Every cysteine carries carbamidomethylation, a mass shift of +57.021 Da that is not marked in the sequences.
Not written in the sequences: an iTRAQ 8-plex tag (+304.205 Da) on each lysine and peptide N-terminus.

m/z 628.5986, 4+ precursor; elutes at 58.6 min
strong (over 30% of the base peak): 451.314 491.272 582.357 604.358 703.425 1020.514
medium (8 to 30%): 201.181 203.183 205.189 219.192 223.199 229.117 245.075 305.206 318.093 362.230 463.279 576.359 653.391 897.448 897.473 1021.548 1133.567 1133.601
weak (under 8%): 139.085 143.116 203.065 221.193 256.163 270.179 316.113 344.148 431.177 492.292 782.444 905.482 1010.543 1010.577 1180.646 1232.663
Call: GELVSDDLVVGIIDEAMK (confidence 0.99)
Theoretical neutral mass: 2510.3763 Da
Mass error: -4.4 ppm
Cleavages seen: 15 of 17
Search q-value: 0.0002
Neutral mass: 2510.365 Da
Order not shown by the fragments: S5-D6, G11-I12
Peaks accounted for: 203.07 = SD internal; 229.12 = DL internal; 245.08 = DE internal; 256.16 = VVG internal; 270.18 = VGI internal; 316.11 = DEA internal; 318.09 = SDD internal; 362.23 = b1; 431.18 = SDDL internal; 451.31 = y1; 463.28 = a2; 491.27 = b2; 576.36 = a3; 582.36 = y2; 604.36 = b3; 653.39 = y3; 703.43 = b4; 782.44 = y4; 897.47 = y5; 905.48 = b6; 1010.54 = y6; 1020.51 = b7; 1133.60 = b8; 1180.65 = y8; 1232.66 = b9

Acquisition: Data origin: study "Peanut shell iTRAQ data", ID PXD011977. The analysed material came from Arachis hypogaea. The sample: run type: fraction series; material: shell; extract: high-pH reversed-phase peptide fraction; itraq channels: mixed treatment conditions. Proteins were subjected to digestion with trypsin. Instrument for these spectra: TripleTOF 5600.